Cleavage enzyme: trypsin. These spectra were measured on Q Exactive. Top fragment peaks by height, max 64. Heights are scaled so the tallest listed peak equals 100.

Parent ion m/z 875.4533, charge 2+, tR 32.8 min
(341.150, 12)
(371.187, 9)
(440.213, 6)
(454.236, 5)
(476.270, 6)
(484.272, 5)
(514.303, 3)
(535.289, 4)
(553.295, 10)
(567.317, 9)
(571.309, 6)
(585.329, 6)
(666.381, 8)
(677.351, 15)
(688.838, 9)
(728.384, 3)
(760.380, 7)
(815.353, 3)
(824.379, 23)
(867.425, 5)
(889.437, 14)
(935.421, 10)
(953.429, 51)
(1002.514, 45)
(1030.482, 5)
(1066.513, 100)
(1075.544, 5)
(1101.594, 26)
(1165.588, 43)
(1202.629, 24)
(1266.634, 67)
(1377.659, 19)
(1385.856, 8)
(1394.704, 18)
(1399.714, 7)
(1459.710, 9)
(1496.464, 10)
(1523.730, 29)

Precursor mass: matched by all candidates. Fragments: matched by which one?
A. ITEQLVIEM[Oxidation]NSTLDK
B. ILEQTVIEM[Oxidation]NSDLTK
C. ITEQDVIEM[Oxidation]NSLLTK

B, ILEQTVIEM[Oxidation]NSDLTK. b and y ion matches: 7 for A, 11 for B and 0 for C.

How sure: 99%
Explained peaks:
y4	476.270
b4	484.272
b5-H2O	567.317
b5	585.329
b6-H2O	666.381
y6	677.351
y12-H2O(2+)	688.838
y7	824.379
y8-H2O	935.421
y8	953.429
y9-CH4SO	1002.514
y9	1066.513
y10	1165.588
y11-CH4SO	1202.629
y11	1266.634
y12-NH3	1377.659
y12	1394.704
y13	1523.730